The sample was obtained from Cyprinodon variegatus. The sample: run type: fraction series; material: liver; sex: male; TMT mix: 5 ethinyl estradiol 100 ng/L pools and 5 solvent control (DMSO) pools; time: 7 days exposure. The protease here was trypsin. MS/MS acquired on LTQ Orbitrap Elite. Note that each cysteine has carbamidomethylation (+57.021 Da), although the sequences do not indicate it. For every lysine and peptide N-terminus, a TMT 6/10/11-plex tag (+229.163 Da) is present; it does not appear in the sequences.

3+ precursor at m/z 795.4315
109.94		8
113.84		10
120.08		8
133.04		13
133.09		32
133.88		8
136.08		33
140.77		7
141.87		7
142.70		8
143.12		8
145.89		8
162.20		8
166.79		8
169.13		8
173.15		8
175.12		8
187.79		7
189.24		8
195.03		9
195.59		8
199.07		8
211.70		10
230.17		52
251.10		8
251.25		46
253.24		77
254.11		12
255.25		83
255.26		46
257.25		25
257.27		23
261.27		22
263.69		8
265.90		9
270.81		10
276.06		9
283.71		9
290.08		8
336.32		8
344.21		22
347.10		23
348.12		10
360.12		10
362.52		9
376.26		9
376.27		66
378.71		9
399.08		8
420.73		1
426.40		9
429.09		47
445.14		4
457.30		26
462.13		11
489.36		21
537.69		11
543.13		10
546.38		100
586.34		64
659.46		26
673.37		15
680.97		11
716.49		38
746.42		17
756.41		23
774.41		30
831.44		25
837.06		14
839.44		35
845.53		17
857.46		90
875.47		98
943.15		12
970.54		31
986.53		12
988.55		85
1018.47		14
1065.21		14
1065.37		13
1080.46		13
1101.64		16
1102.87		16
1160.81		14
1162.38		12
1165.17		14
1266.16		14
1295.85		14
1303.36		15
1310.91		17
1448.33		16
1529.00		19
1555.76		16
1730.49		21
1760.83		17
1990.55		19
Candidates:
* NIESTTLIYDCEGLGLK (99%)
Modified residues: only the fixed ones; Chemical formula: C99[13C]8H176N22[15N]2O34S; Error: +0.7 ppm; Matched intensity: 46%; Cleavages seen: 14 of 16; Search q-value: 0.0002; Protein match: SEC14-like lipid binding 7 (A0A3Q2DXC8); Residues: 72-88; Taxon: Cyprinodon variegatus
Peak labels: 376.27 is y1; 489.36 is y2; 546.38 is y3; 659.46 is y4; 716.49 is y5; 845.53 is y6; 344.21 is b1; 457.30 is b2; 586.34 is b3; 673.37 is b4; 774.41 is b5; 875.47 is b6; 988.55 is b7; 1101.64 is b8; 756.41 is b5-H2O; 857.46 is b6-H2O; 970.54 is b7-H2O; 746.42 is a5; 276.06 is int DC; 290.08 is int CE; 347.10 is int CEG; 462.13 is int DCEG; 133.04 is Imm-C(cam); 136.08 is Imm-Y; 230.17 is cleaved tag